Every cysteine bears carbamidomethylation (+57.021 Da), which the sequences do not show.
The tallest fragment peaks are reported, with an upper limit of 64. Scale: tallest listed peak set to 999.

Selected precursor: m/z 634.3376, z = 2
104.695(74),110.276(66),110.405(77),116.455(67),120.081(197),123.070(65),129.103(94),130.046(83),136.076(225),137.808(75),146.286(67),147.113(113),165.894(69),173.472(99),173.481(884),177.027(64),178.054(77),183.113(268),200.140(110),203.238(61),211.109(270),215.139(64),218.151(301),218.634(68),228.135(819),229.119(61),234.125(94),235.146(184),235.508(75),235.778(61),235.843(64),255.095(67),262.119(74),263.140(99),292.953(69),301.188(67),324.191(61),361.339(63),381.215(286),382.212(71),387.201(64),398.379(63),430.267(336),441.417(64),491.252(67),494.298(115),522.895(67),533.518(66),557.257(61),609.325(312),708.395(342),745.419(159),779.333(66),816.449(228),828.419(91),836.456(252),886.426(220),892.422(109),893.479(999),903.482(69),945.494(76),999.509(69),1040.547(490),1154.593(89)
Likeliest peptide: LNFGQVDIYAK
P(correct): 0.99
Molecular formula: C59H90N14O17 | Precursor mass error: -0.2 ppm | Cleavages seen: 10 of 10 | Protein's organism: Nitratidesulfovibrio vulgaris | Stretches of unproven order: none
Assignments: 893.48: y8 | 228.14: b2 | 1040.55: y9 | 708.40: y6 | 609.33: y5 | 218.15: y2 | 381.22: y3 | 211.11: b2-NH3 | 836.46: y7 | 136.08: imm(Y) | 120.08: imm(F) | 494.30: y4 | 147.11: y1 | 200.14: a2 | 129.10: y1-H2O | 234.13: int NF-CO | 1154.59: y10 | 262.12: int NF | 491.25: int VDIY | 229.12: int DI

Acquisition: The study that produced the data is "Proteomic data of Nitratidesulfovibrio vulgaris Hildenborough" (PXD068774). The sample analysed here came from Nitratidesulfovibrio vulgaris str. Hildenborough. The sample: strain: Hildenborough DSM 644; material: whole cell pellet; treatment: no sulfamethoxazole; dose: 0 µM; medium: hydrogen, acetate, sulfate; time: day 31, late stationary phase; extract: tryptic digest of crude extract. Enzymatic digestion was performed using trypsin. MS instrument: Orbitrap Fusion | fragmentation: HCD.